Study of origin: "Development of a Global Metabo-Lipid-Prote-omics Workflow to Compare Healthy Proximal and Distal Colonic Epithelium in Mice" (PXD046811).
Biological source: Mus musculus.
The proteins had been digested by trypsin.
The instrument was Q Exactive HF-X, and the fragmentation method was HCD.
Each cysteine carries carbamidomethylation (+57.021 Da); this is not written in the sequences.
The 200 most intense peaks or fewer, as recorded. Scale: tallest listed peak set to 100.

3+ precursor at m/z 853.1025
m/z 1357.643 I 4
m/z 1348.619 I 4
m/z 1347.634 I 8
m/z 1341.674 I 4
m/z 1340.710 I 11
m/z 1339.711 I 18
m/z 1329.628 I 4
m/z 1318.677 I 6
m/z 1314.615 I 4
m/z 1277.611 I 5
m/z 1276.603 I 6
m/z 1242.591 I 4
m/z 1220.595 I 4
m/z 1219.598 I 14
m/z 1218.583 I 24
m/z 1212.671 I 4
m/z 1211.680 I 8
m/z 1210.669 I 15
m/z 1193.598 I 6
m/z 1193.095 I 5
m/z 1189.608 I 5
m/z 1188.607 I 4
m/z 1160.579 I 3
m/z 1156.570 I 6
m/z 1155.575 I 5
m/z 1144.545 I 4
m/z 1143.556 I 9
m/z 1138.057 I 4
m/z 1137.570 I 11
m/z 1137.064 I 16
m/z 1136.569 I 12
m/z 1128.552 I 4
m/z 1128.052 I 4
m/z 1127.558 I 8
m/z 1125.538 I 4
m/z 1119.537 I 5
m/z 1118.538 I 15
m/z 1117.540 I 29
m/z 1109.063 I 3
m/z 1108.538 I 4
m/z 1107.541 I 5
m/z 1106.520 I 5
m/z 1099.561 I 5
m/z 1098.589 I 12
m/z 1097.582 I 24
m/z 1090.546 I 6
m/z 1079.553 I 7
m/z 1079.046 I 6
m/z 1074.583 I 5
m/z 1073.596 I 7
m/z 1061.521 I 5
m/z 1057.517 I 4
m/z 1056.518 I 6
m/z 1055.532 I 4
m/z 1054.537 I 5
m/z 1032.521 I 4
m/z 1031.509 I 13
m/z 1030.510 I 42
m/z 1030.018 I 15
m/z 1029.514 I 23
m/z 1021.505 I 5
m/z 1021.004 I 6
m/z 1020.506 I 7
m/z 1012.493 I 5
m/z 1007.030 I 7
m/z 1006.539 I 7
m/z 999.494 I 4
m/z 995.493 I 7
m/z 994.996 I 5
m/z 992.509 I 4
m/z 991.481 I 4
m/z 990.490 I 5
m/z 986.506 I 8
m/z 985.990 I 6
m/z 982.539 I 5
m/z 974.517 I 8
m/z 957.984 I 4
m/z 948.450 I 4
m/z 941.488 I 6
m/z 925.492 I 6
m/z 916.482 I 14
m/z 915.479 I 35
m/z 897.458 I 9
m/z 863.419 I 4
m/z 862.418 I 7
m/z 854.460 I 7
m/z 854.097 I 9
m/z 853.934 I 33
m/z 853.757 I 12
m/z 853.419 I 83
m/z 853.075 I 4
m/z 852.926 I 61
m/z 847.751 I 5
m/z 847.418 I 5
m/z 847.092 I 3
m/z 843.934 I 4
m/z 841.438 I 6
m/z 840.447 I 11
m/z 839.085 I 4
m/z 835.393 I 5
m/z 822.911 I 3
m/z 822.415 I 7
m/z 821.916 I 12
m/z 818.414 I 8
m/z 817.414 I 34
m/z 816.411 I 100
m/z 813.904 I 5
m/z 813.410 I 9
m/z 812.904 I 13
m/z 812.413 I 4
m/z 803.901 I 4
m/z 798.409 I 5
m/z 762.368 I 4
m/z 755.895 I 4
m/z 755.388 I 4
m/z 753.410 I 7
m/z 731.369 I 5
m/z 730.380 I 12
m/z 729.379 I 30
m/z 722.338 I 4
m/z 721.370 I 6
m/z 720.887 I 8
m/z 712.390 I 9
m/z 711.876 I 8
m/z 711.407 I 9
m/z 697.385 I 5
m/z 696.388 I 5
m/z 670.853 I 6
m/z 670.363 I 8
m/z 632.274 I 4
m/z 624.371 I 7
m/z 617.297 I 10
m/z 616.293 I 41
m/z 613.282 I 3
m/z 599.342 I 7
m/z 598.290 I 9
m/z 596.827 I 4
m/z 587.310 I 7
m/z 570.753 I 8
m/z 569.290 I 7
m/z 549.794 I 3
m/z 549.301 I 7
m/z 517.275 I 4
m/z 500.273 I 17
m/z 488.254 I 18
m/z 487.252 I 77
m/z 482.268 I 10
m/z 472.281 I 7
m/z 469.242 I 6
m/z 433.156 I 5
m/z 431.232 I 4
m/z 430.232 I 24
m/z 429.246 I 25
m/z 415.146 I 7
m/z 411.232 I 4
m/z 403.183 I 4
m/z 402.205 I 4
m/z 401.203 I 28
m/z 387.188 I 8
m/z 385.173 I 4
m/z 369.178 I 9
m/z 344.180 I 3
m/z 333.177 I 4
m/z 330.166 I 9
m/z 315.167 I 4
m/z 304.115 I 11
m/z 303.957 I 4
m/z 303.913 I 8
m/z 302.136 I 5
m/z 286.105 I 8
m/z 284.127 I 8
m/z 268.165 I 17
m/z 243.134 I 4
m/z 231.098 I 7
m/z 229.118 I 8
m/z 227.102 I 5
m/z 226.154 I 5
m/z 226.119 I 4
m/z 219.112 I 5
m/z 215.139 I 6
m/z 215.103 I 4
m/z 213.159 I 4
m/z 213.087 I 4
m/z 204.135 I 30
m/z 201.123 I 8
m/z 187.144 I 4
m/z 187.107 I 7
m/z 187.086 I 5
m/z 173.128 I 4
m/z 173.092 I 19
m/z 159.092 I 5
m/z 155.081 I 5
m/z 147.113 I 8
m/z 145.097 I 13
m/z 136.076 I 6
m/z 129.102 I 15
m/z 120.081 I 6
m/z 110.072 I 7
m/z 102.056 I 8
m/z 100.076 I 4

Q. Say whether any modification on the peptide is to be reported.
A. No modification to report.

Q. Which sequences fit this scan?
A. ATIDVSGPKLDIETSDVSLEGPEGK (confidence 99%)

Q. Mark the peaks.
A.
y8: 816.411
y5: 487.252
y10: 1030.510
y6: 616.293
y9: 915.479
y8 iso1: 817.414
y2: 204.135
y7: 729.379
y11: 1117.540
b4: 401.203
y12: 1218.583
b11: 1097.582
y4: 430.232
y20 2+: 1029.514
b2: 173.092
b13: 1339.711
y5 iso1: 488.254
b5: 500.273
b3-H2O: 268.165
y22 2+ iso1: 1137.064
b12: 1210.669
y1-H2O: 129.102
y11 iso1: 1118.538
y20 2+ iso1: 1030.018
y9 iso1: 916.482
a2: 145.097
y10 iso1: 1031.509
b16-H2O 2+: 812.904
b11 iso1: 1098.589
y22 2+: 1136.569
y7 iso1: 730.380
b16 2+: 821.916
internal TSD: 304.115
b13 iso1: 1340.710
y22 2+ iso2: 1137.570
y6 iso1: 617.297
b5-H2O: 482.268
y6-H2O: 598.290
internal TID: 330.166
b16-H2O 2+ iso1: 813.410
y9-H2O: 897.458
internal SL: 201.123
y13: 1347.634
internal SLEG: 387.188
b12 iso1: 1211.680
internal ID: 229.118
y22-H2O 2+: 1127.558
y1: 147.113
internal EGP: 284.127
internal TSD-H2O: 286.105
immonium E: 102.056
b13 2+: 670.363
b14-H2O 2+: 711.876
b14 2+: 720.887
y8 iso2: 818.414
y2-NH3: 187.107
internal ET: 231.098
b16 2+ iso1: 822.415
b11 2+: 549.301
y21 2+ iso1: 1079.553
y20-H2O 2+: 1020.506
a5: 472.281
b6: 587.310
b6-H2O: 569.290
y21 2+: 1079.046
y20-H2O 2+ iso1: 1021.004
y23 2+ iso1: 1193.598
y19 2+: 985.990
internal TI: 215.139
y5-H2O: 469.242
y8-H2O: 798.409
internal PE: 227.102
y23 2+: 1193.095
y11 iso2: 1119.537
internal DVS: 302.136
internal PK: 226.154
internal ETSD: 433.156
y20-H2O 2+ iso2: 1021.505
y10-H2O: 1012.493
b2-H2O: 155.081
y14-NH3 2+: 722.338
y22-H2O 2+ iso1: 1128.052
internal ET-H2O: 213.087
b15-H2O 2+: 755.388
internal TI-CO: 187.144
b4 iso1: 402.205
internal SL-CO: 173.128
y3: 333.177
y4 iso1: 431.232
internal TSDV: 403.183
internal IE: 243.134
y22-H2O 2+ iso2: 1128.552
b12-H2O 2+: 596.827
y3-H2O: 315.167
y13-H2O: 1329.628
internal DV: 215.103
b15-H2O 2+ iso1: 755.895
internal IET: 344.180
b16 2+ iso2: 822.911
precursor-H2O 3+: 847.092

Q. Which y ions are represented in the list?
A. y1, y2, y3, y4, y5, y6, y7, y8, y9, y10, y11, y12, y13, y19, y20, y21, y22 and y23.

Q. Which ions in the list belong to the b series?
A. b2, b4, b5, b6, b11, b12, b13, b14 and b16.

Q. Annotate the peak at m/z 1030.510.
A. m/z 1030.510 is assigned as y10, that is, the last 10 residues (DVSLEGPEGK), charge 1+.

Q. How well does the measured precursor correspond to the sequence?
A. The calculated m/z comes out at 853.1008, for an error of +2.0 ppm.